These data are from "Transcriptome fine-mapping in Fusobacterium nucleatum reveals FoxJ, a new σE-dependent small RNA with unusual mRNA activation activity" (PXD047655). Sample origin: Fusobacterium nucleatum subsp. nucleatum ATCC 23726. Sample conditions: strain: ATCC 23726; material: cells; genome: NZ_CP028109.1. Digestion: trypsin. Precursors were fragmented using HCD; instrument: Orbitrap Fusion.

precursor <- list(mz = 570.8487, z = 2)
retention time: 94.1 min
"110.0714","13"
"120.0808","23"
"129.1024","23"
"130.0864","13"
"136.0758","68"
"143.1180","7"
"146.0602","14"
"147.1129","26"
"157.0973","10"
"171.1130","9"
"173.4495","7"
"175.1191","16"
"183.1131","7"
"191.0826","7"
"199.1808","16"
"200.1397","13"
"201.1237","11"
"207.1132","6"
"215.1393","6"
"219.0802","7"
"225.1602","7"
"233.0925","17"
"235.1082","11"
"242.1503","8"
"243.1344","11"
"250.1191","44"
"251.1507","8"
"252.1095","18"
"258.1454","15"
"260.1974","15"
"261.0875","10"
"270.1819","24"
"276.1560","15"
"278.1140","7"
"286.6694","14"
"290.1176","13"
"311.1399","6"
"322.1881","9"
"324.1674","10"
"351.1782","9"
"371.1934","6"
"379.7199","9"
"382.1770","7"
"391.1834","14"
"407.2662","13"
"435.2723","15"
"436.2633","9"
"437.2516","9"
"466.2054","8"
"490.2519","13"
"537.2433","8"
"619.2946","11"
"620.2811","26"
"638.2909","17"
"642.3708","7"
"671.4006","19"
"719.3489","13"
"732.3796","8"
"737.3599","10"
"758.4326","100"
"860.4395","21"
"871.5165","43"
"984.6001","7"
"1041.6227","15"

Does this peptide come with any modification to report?
No modifications to list.

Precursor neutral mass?
Applying (m/z − 1.00728) × 2 yields 1139.683 Da.

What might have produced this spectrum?
VGLISVHLFR - high, 99%

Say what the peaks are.
110.0714: imm H
120.0808: imm F
129.1024: a2
157.0973: b2
175.1191: y1
270.1819: b3
322.1881: y2
324.1674: internal SVH
379.7199: y6²⁺
435.2723: y3
436.2633: y7²⁺
437.2516: internal ISVH
671.4006: y5
758.4326: y6
871.5165: y7
984.6001: y8
1041.6227: y9

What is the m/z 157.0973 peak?
m/z 157.0973 is b2: the first 2 residues (VG), charge 1+.

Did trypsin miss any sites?
Zero missed sites.

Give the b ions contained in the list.
b2 and b3.